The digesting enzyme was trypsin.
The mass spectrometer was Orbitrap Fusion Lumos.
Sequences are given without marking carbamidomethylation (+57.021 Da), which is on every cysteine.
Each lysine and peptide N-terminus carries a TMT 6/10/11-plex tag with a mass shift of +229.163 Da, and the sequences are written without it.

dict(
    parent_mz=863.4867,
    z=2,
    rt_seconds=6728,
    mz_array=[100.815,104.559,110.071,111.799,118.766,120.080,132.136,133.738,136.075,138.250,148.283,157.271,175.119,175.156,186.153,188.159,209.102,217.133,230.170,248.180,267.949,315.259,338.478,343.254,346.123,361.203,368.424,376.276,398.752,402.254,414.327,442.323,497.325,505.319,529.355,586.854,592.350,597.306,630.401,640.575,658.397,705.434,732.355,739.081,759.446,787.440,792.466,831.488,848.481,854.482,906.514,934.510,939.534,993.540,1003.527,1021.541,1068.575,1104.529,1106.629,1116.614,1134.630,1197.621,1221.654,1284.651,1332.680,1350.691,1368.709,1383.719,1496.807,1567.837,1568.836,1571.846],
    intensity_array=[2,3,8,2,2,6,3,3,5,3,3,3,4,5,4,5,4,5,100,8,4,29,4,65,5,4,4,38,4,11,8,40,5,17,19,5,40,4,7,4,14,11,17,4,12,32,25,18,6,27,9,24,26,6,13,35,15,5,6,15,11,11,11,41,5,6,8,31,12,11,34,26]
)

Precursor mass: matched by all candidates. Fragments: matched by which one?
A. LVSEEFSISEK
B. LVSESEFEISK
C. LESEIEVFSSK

Answer: A, LVSEEFSISEK.

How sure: very high
Fragment assignments: {"y1": 376.276, "y2": 505.319, "y3": 592.350, "y4": 705.434, "y5": 792.466, "y6": 939.534, "y7": 1068.575, "y8": 1197.621, "y9": 1284.651, "y10": 1383.719, "b1": 343.254, "b2": 442.323, "b3": 529.355, "b4": 658.397, "b5": 787.440, "b6": 934.510, "b7": 1021.541, "b8": 1134.630, "b9": 1221.654, "b10": 1350.691, "b7-H2O": 1003.527, "b8-H2O": 1116.614, "b10-H2O": 1332.680, "a1": 315.259, "a2": 414.327, "a4": 630.401, "a5": 759.446, "a6": 906.514, "a7": 993.540, "a8": 1106.629, "prec-H2O++": 854.482, "internal SEE": 346.123, "F immonium": 120.080, "whole tag": 230.170}